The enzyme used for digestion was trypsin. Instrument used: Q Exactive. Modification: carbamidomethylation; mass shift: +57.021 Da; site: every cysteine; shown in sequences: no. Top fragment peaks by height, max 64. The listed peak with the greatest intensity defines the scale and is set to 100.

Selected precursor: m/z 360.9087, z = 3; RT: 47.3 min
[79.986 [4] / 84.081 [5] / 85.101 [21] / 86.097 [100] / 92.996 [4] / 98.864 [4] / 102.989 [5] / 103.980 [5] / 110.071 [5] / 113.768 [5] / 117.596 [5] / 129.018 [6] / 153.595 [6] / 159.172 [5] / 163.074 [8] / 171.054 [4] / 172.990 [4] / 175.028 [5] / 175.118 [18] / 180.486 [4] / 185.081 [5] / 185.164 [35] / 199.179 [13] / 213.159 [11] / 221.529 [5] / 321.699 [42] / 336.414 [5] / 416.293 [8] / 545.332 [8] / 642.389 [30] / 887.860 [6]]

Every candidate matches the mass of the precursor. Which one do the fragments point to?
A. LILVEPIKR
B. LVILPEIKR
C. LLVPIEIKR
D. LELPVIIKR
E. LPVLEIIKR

B

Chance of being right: 99%
Ion assignments: 86.10: immonium L/I | 321.70: y5++ | 185.16: a2 | 642.39: y5 | 175.12: y1 | 213.16: b2 | 416.29: y3 | 545.33: y4 | 84.08: immonium K-NH3